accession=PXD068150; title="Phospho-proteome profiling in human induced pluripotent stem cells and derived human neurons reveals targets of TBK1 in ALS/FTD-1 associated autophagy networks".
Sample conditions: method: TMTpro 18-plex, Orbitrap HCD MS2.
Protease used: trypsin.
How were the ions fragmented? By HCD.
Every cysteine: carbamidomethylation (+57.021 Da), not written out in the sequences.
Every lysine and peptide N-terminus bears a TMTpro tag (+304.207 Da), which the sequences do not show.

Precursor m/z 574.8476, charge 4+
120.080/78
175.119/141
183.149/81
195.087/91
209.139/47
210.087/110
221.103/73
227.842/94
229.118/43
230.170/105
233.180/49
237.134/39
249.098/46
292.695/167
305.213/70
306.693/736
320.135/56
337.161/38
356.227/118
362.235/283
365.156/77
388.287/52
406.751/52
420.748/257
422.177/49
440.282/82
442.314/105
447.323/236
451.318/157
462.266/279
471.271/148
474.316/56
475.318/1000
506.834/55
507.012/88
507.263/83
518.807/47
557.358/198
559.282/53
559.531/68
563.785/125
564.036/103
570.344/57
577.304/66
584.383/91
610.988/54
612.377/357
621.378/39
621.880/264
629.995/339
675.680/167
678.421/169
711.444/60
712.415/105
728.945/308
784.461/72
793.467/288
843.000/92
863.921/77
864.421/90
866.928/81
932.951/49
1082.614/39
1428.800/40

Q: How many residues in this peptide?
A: Number of residues: 12.

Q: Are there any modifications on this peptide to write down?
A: No.

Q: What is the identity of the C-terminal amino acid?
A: Lysine [K].

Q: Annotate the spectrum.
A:
475.32	b2+
306.69	b3++
612.38	b3+
728.95	y7++
793.47	y8++
362.24	b1+
462.27	b6-H2O++
621.88	y5++
420.75	b5++
447.32	a2+
557.36	y4++
678.42	y6++
451.32	y1+
471.27	b6++
356.23	b4++
442.31	y2++
843.00	y9++
584.38	a3+
784.46	y8-H2O++
305.21	cleaved tag
711.44	b4+
570.34	prec-H2O++++
506.83	y3++
209.14	int(HV-CO)
518.81	b7-H2O++
229.12	int(VE)
237.13	int(HV)

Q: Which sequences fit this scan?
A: GIHVETLETEKK [very strong]

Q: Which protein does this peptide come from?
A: Poly(A)-specific ribonuclease PARN (PARN, O95453), residues 224 to 235.

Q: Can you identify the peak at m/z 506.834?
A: Identity of m/z 506.834: y3++ - the last 3 residues (EKK), charge 2+.

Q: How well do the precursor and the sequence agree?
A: Using the theoretical m/z of 574.8478, one obtains an error of -0.3 ppm.

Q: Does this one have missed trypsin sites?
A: The enzyme failed to cut after K11, giving a count of 1.